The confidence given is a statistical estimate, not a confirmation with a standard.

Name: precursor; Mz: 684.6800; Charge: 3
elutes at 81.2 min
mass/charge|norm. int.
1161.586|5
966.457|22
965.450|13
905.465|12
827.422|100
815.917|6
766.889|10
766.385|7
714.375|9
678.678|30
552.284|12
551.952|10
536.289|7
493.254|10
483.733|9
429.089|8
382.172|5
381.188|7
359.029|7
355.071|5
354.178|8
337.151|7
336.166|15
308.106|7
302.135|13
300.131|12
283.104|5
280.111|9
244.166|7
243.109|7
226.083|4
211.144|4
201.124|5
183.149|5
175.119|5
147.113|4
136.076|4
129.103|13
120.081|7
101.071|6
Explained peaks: 175.12 is y1, 493.25 is y4, 536.29 is y9++, 714.38 is y12++, 827.42 is y14++, 905.47 is y16++, 243.11 is b2, 300.13 is b3, 226.08 is b2-NH3, 283.10 is b3-NH3, 381.19 is b4-H2O, 382.17 is b4-NH3, 101.07 is a1, 678.68 is precursor-H2O+++, 183.15 is int. LP-CO, 211.14 is int. LP, 120.08 is imm F
Ranked matches: {"QNGVPEENLPPIRN(+0.98)GNFR": "90%"}
Formula: C88H138N28O29
Monoisotopic mass: 2051.0185 Da
Error: -0.1 ppm
Matched intensity: 53%
Backbone bonds with an ion: 7 of 17
Protein match: RNA polymerase II-associated protein 3 (RPAP3, Q9H6T3)
Measured neutral mass: 2051.018 Da
Residues whose order the peaks leave open: Q1-N2, P5-E6, E7-L9, P10-N14, G15-F17

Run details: Sample: Homo sapiens. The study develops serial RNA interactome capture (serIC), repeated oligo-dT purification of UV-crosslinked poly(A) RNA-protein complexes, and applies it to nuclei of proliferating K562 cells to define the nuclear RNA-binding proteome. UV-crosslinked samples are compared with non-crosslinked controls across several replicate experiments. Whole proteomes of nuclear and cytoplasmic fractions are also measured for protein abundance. Sample details: strain: K562; material: cytoplasmic fraction; extract: total protein; method: nanoLC-MS/MS Q Exactive Plus, data-dependent. Digestion protease: trypsin. Peptide fragmentation: HCD.